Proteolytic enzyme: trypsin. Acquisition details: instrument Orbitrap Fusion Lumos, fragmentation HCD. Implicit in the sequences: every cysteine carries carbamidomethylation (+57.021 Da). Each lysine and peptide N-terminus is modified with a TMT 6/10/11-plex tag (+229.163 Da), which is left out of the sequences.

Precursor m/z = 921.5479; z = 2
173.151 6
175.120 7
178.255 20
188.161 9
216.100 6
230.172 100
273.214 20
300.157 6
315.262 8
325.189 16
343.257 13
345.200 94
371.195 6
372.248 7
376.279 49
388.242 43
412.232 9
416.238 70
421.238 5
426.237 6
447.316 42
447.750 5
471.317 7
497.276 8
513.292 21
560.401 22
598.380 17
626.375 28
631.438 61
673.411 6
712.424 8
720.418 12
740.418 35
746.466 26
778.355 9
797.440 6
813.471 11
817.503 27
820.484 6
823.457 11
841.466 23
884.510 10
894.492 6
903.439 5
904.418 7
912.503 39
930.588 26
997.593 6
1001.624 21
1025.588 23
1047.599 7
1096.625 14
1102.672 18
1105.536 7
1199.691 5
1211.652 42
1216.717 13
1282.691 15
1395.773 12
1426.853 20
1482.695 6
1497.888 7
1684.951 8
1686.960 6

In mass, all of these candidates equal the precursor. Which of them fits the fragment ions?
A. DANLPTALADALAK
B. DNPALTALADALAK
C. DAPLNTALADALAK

The peptide is DAPLNTALADALAK (C). b and y ion matches: 21 for A, 19 for B and 24 for C.

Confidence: 99%
Fragment assignments:
216.10  internal NT
230.17  cleaved tag
300.16  internal LAD
325.19  internal PLN
345.20  b1
371.20  internal ALAD
376.28  y1
388.24  a2
416.24  b2
426.24  internal PLNT
447.32  y2
497.28  internal PLNTA
513.29  b3
560.40  y3
598.38  a4
626.38  b4
631.44  y4
712.42  a5
740.42  b5
746.47  y5
813.47  a6
817.50  y6
823.46  b6-H2O
841.47  b6
884.51  a7
894.49  b7-H2O
912.50  b7
930.59  y7
997.59  a8
1001.62  y8
1025.59  b8
1096.63  b9
1102.67  y9
1199.69  y10-NH3
1211.65  b10
1216.72  y10
1282.69  b11
1395.77  b12
1426.85  y12
1497.89  y13